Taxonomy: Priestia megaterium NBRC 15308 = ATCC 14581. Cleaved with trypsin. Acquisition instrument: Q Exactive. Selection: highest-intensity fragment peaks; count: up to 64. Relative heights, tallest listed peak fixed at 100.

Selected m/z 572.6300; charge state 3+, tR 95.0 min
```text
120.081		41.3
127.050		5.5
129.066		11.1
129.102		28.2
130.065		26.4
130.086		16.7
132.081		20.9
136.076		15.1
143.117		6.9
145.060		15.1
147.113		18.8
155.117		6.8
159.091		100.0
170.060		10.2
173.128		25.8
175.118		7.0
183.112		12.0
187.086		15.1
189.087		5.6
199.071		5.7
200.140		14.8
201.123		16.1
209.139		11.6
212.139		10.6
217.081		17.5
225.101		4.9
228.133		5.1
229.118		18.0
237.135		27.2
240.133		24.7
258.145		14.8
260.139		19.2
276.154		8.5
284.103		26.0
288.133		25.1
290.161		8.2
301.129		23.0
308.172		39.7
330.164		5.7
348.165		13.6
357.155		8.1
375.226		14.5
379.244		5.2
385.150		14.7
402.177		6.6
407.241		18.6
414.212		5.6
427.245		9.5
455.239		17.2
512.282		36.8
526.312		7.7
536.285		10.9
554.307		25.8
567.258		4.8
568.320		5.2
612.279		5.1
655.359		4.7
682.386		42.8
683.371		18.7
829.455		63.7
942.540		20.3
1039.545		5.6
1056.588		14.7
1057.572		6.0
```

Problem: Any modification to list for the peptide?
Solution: None to report.

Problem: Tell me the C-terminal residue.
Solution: Residue: lysine (K).

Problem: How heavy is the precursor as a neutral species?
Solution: The value is 1714.868 Da, the product of (m/z − 1.00728) and 3.

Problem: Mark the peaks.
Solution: imm. W at 159.091, y7 at 829.455, y6 at 682.386, imm. F at 120.081, int. GLH at 308.172, y4 at 512.282, y1-18 at 129.102, int. HV at 237.135, int. SI-28 at 173.128, int. TW at 288.133, b3-18 at 240.133, int. WN at 301.129, y8 at 942.540, int. TW-28 at 260.139, y1 at 147.113, int. GLHV at 407.241, int. ID at 229.118, int. DT at 217.081, int. FGLH at 455.239, y1-17 at 130.086, int. SI at 201.123, b2 at 145.060, int. NL-28 at 200.140, b3 at 258.145, y9 at 1056.588, y3 at 375.226, int. SI-18 at 183.112, int. HV-28 at 209.139, y2 at 276.154, int. TWN at 402.177, int. IDT at 330.164, int. DT-18 at 199.071, int. DT-28 at 189.087, y9-17 at 1039.545, int. WNL at 414.212, b2-18 at 127.050, int. NL at 228.133

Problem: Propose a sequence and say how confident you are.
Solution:
#1 GSIDTWNLFGLHVEK (firm)

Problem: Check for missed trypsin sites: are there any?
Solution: No.